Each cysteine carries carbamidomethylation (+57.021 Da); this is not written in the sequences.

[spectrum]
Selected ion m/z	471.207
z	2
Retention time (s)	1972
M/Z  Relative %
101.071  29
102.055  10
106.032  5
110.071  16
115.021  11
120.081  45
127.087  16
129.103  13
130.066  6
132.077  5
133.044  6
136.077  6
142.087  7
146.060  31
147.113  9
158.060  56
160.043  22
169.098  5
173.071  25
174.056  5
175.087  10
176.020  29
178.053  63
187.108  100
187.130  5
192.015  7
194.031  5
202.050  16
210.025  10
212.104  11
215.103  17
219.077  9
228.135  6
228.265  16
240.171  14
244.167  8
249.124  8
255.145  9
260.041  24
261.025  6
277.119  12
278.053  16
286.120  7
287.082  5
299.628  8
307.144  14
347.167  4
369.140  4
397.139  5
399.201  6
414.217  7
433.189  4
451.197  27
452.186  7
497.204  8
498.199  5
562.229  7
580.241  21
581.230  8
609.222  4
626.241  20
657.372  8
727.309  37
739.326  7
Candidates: {"DVFEGSCK": "99%"}
Bonds covered: 5 of 7
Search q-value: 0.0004
Peak annotations: 102.055 (imm(E)), 120.081 (imm(F)), 129.103 (y1-H2O), 133.044 (imm(C(cam))), 147.113 (y1), 187.108 (a2), 215.103 (b2), 307.144 (y2), 433.189 (y4-H2O), 451.197 (y4), 562.229 (y5-H2O), 580.241 (y5), 727.309 (y6)

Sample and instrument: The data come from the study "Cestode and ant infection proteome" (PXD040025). Origin (species): Temnothorax nylanderi. Digestion was done with trypsin. The mass spectrometer used was Q Exactive HF, with HCD as the fragmentation method.